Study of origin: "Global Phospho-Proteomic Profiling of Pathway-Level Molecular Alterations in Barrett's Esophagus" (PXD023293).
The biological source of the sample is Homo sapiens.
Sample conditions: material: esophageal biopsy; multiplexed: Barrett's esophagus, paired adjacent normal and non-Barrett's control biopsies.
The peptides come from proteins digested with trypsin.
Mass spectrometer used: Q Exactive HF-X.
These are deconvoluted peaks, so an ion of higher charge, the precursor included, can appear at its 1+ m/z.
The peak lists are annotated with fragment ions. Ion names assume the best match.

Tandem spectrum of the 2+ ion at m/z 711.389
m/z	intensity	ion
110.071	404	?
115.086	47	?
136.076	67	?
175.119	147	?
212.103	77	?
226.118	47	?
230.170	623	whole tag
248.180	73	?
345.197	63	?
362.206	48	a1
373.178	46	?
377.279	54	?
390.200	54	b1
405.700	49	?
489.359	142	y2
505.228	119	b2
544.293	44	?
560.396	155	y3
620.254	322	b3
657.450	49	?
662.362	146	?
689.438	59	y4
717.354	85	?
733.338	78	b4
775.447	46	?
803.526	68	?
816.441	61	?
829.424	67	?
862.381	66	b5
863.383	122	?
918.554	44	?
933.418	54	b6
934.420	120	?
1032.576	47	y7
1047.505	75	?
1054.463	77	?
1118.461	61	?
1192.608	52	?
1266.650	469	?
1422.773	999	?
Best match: [+229.1629]-C[+57.0215]DDLEALK[+229.1629] (almost certain)
Chemical formula: C55[13C]8H106N12[15N]2O20S | Calculated monoisotopic mass: 1420.7638 Da | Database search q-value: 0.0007 | Source protein: Integrin beta-1 (ITGB1, P05556) | Neutral mass: 1420.763 Da | Order not fixed by the main ion series: L7-K8